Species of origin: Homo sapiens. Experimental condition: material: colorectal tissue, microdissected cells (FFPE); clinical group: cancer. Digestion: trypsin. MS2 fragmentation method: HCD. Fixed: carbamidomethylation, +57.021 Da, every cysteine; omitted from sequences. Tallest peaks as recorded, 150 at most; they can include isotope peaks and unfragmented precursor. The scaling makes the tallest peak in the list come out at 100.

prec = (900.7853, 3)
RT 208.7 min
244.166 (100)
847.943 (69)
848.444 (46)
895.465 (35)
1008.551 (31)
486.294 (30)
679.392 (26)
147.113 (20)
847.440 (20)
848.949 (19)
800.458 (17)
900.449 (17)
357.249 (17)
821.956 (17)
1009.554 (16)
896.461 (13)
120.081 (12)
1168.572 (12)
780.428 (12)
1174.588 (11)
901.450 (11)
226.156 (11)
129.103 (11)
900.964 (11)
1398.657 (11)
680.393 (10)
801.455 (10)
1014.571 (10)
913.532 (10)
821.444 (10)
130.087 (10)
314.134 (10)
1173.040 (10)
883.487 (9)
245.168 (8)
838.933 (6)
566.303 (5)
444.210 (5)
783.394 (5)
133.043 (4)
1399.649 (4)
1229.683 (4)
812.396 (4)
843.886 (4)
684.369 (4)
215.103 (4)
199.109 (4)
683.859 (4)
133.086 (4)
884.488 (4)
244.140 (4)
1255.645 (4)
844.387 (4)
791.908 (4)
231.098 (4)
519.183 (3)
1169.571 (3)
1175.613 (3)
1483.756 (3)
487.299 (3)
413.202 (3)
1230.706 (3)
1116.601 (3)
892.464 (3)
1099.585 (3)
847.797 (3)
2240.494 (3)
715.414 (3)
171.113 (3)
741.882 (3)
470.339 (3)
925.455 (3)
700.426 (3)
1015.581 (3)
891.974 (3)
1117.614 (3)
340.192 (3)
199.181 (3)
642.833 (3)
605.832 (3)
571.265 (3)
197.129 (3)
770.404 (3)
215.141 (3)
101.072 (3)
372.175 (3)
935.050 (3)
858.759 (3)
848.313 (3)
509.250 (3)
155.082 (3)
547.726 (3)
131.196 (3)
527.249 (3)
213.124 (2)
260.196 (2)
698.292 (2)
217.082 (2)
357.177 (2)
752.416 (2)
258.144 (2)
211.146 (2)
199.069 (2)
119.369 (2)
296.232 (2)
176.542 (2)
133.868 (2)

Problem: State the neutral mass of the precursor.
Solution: 2699.334 Da, i.e. (m/z − 1.00728) × 3.

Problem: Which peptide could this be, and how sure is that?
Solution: [Gln->pyro-Glu]-QARNLITDICTEQCTLSDQLLPK, near certain

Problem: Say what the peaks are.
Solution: 147.113 [y1]; 244.166 [y2]; 357.249 [y3]; 470.339 [y4]; 800.458 [y7]; 913.532 [y8]; 1014.571 [y9]; 566.303 [b5]; 679.392 [b6]; 340.192 [b6++]; 780.428 [b7]; 895.465 [b8]; 1008.551 [b9]; 1168.572 [b10]; 1398.657 [b12]; 843.886 [b14++]; 129.103 [y1-H2O]; 130.087 [y1-NH3]; 226.156 [y2-H2O]; 642.833 [y11-H2O++]; 155.082 [a2]; 197.129 [internal IT-H2O]; 199.069 [internal TD-H2O]; 211.146 [internal LP]; 215.141 [internal IT]; 217.082 [internal TD]; 231.098 [internal TE]; 357.177 [internal DQL]; 444.210 [internal LSDQ]; 519.183 [internal CTEQ]; 101.072 [immonium Q]; 133.043 [immonium C(cam)]; 245.168 [y2 13C]; 680.393 [b6 13C]; 801.455 [y7 13C]; 844.387 [b14++ 13C]; 896.461 [b8 13C]; 1009.554 [b9 13C]; 1015.581 [y9 13C]; 1169.571 [b10 13C]; 1399.649 [b12 13C]

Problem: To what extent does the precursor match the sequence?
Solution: Theoretical m/z 900.7826; mass error +3.0 ppm.

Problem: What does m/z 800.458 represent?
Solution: mz=800.458; ion=y7; description=the last 7 residues (SDQLLPK), charge 1+

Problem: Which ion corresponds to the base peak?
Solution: mz=244.166; ion=y2; description=the last 2 residues (PK), charge 1+

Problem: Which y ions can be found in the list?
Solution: y1, y2, y3, y4, y7, y8 and y9.